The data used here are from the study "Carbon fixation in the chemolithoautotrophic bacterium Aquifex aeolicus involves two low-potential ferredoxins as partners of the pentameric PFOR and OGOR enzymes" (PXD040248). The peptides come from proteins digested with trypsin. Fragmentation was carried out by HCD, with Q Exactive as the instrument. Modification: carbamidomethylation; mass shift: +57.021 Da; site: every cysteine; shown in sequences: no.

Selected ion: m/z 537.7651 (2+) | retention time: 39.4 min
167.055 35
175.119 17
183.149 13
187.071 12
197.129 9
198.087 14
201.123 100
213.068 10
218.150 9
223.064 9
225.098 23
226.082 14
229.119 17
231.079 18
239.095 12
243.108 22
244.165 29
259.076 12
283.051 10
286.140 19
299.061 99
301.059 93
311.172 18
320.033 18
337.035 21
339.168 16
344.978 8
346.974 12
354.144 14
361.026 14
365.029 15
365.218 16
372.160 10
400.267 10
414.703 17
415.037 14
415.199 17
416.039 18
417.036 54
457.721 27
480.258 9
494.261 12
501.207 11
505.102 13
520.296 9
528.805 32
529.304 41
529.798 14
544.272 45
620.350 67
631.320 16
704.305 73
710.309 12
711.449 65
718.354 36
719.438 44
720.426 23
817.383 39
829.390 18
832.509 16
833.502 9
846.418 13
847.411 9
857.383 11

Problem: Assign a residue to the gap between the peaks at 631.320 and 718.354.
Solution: The gap equals 87.034 and corresponds to serine (S), which has a residue mass of 87.032.

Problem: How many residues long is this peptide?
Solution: Residues: 9.

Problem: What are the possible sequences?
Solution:
  DLQSHEFAK	almost certain

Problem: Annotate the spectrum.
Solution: 201.123 is a2; 218.150 is y2; 229.119 is b2; 339.168 is b3-H2O; 354.144 is internal SHE; 365.218 is y3; 414.703 is y7-H2O++; 415.199 is y7-NH3++; 480.258 is y8++; 494.261 is y4; 501.207 is internal SHEF; 631.320 is y5; 710.309 is b6; 718.354 is y6; 829.390 is y7-NH3; 846.418 is y7; 857.383 is b7

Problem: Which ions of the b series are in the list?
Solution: b2, b6 and b7.

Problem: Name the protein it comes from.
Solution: Cation efflux system (AcrB/AcrD/AcrF family) (acrD1, O66916), residues 656 to 664.

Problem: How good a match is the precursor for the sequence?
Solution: Taking 537.7644 as the calculated m/z, the error equals +1.4 ppm.